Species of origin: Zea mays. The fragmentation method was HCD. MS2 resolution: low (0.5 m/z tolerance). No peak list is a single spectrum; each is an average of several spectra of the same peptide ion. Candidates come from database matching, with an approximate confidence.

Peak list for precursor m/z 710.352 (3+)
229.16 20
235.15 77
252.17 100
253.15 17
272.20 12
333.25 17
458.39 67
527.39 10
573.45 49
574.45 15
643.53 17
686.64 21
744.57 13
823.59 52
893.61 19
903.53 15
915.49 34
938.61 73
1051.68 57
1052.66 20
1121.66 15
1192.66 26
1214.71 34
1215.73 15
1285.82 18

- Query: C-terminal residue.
  R, that is, arginine.

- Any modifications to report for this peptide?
  No, none.

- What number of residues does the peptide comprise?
  19 residues long.

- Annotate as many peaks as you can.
  458.39 (y4), 573.45 (y5 +D), 823.59 (y7 +LH), 938.61 (y8 +D), 1051.68 (y9 +L), 1214.71 (y10 +Y), 1285.82 (y11 +A), 643.53 (y11++), 744.57 (y13++ +SD), 252.17 (b2 +NH), 915.49 (b9), 235.15 (b2-NH3), 333.25 (b3-H2O), 527.39 (a5), 574.45 (y5 isotope), 1052.66 (y9 isotope), 1215.73 (y10 isotope)

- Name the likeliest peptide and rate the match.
  NHVGFSSDAYLDLHDLGLR
Match confidence: firm, 99%

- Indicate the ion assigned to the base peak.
  m/z 252.17: b2, the first 2 residues (NH), charge 1+.

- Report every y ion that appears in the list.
  y4, y5, y7, y8, y9, y10, y11 and y13.

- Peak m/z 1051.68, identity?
  The m/z 1051.68 peak is y9, meaning the last 9 residues (LDLHDLGLR), charge 1+.

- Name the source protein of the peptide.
  HSP-interacting protein (HIP, K7TQE3), residues 420 to 438.